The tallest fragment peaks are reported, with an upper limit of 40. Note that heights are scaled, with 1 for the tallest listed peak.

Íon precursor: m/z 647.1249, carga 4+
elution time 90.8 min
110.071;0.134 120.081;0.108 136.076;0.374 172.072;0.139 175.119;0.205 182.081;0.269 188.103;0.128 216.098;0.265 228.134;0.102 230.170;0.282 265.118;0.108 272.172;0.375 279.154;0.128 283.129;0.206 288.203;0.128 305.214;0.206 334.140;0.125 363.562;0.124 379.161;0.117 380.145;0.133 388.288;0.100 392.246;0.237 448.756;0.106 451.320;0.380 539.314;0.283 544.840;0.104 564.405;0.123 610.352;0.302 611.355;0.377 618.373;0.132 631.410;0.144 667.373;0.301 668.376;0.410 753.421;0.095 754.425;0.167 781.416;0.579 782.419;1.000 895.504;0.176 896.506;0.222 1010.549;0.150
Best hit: [TMTpro]-HDVK[TMTpro]FPLDSTGSELK[TMTpro]
Est. probability: 90%
Other possibilities: none
Modifications: a TMTpro tag on the N-terminus, a TMTpro tag on K4 and a TMTpro tag on K15 | Calculated monoisotopic mass: 2584.4682 Da | Precursor error: +0.9 ppm | Matched intensity: 16% | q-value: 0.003 | Organism: Homo sapiens | Residues whose order the peaks leave open: H1-D2, V3-K4, P6-E13
Peak annotations: {"y1": 451.320, "y2": 564.405, "b2++": 279.154, "b4++": 544.840, "b4+++": 363.562, "b5++": 618.373, "imm H": 110.071, "imm F": 120.081, "tag ion": 305.214}

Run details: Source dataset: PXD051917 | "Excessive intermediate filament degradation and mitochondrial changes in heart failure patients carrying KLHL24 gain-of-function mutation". The sample comes from Homo sapiens. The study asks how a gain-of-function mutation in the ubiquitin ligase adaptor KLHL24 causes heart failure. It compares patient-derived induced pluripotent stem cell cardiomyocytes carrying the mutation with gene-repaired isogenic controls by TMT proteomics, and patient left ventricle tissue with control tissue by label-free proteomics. Peptides were generated by digestion with trypsin. Spectra were acquired by HCD fragmentation; the instrument was Orbitrap Exploris 480.